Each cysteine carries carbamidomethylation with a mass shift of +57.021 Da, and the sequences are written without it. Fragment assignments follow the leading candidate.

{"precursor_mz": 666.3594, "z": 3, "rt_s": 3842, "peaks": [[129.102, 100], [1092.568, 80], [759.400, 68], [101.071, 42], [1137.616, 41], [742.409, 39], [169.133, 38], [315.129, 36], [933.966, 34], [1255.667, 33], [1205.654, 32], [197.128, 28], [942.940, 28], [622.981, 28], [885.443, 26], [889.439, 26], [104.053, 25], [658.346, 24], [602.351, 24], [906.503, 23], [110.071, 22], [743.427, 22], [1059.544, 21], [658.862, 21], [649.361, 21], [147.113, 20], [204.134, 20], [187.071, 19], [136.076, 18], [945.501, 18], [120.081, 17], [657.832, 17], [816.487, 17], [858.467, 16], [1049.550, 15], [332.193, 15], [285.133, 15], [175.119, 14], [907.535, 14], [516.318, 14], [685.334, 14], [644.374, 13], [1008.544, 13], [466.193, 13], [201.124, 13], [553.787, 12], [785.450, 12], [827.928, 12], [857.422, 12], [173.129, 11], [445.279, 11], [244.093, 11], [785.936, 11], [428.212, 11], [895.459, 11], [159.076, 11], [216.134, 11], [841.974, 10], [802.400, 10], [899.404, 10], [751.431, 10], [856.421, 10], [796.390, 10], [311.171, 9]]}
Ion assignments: y1 (147.113), y2 (204.134), y3 (332.193), y4 (445.279), y5 (516.318), y6 (644.374), y7 (759.400), y8 (858.467), y9 (945.501), y10 (1059.544), y12 (1255.667), y16^2 (841.974), b2 (187.071), b3 (315.129), b4 (428.212), b7 (742.409), y1-H2O (129.102), a2 (159.076), int PVN (311.171), Imm-Q (101.071)
Top hit: ADQLSKVPVNSVDQALQGK
Conf.: 99%
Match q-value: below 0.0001
Precursor neutral mass: 1996.056 Da
Order taken from the database: A1-D2, S5-V7, P8-V9

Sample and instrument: The proteins underwent trypsin digestion. Instrument = Orbitrap Exploris 480; fragmentation = HCD.